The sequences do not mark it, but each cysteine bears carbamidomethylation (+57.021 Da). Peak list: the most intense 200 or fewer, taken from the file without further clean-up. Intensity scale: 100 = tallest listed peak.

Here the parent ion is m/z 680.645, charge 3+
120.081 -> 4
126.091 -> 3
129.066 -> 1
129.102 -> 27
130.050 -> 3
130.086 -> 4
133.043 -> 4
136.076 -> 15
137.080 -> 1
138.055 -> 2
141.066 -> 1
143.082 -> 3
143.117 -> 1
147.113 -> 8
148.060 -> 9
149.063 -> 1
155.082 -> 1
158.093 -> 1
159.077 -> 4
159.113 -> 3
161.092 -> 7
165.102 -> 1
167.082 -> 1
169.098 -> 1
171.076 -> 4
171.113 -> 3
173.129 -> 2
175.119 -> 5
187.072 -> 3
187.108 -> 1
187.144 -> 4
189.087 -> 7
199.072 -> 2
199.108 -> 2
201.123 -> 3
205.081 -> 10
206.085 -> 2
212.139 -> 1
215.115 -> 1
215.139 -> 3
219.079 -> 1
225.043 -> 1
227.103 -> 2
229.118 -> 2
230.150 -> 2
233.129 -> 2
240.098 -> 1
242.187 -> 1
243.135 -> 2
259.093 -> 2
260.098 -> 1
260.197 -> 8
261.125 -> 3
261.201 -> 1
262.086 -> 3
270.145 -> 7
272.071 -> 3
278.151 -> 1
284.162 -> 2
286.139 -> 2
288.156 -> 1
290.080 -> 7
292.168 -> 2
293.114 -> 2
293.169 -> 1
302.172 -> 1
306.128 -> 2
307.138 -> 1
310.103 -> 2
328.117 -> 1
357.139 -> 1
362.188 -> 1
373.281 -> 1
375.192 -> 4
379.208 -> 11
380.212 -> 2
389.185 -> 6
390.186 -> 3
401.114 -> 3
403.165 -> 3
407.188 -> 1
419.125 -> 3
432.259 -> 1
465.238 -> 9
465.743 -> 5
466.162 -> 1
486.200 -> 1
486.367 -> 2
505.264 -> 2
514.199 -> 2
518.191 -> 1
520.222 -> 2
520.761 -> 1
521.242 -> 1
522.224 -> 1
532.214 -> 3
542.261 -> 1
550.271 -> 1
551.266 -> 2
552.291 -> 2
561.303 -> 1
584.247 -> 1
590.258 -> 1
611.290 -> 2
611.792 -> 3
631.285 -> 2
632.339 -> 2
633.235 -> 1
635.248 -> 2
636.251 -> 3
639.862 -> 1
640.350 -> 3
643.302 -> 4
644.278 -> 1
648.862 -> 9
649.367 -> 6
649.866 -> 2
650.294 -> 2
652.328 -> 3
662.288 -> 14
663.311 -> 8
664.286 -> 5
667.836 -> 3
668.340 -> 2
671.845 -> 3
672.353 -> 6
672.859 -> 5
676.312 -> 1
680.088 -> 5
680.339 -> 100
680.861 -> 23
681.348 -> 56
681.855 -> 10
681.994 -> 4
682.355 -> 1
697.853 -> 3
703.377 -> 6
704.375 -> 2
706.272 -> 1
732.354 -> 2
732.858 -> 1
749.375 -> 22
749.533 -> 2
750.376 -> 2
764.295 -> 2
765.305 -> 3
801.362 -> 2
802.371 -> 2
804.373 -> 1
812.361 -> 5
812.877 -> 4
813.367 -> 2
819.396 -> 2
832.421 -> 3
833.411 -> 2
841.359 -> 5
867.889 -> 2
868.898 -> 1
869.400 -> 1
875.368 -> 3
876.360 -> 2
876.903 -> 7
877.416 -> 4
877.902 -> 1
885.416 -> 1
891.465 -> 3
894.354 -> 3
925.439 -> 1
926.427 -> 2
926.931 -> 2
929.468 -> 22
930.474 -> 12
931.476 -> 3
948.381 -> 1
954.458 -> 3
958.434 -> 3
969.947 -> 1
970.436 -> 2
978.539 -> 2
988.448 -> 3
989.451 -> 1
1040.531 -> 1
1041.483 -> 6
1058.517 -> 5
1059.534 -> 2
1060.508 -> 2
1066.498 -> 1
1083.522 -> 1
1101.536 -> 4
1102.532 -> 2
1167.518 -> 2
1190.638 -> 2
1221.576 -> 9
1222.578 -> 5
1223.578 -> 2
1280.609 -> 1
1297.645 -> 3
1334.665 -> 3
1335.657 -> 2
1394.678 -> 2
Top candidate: TSVECEIYEPEAAEREK, confident
PTMs: only the fixed ones
Elemental formula: C85H134N22O34S
Monoisotopic mass: 2038.9154 Da
Explained intensity: 28%
Bond coverage: 15 of 16
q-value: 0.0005
From protein: Cystatin fetuin-B-type domain-containing protein (A0A8P4G3X5)
Protein positions: 250-266
Observed mass: 2038.913 Da
Specificity: one end was not made by the enzyme
Residues whose order the peaks leave open: R15-E16
Matched peaks:
129.102	y1-H2O+
130.086	y1-NH3+
133.043	imm(C(cam))
136.076	imm(Y)
137.080	imm(Y) iso1
147.113	y1+
161.092	a2+
171.076	b2-H2O+
189.087	b2+
270.145	b3-H2O+
288.156	b3+
401.114	internal ECE-H2O
403.165	internal CEI
419.125	internal ECE
432.259	y3+
465.238	y8++
465.743	y8++ iso1
518.191	internal VECE
520.761	y9-H2O++
521.242	y9-NH3++
561.303	y4+
611.290	y10++
632.339	y5+
667.836	y11++
668.340	y11++ iso1
703.377	y6+
704.375	y6+ iso1
706.272	b6+
732.354	y12++
732.858	y12++ iso1
812.361	y13++
832.421	y7+
867.889	y14-H2O++
876.903	y14++
926.427	y15++
926.931	y15++ iso1
929.468	y8+
930.474	y8+ iso1
931.476	y8+ iso2
969.947	y16++
1041.483	y9-NH3+
1058.517	y9+
1221.576	y10+
1222.578	y10+ iso1
1223.578	y10+ iso2
1334.665	y11+
1335.657	y11+ iso1

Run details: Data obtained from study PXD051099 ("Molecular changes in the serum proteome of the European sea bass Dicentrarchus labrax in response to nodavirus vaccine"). The sample is from Dicentrarchus labrax. Sample details: material: blood serum. Cleavage enzyme: trypsin. Acquired on Orbitrap Exploris 480.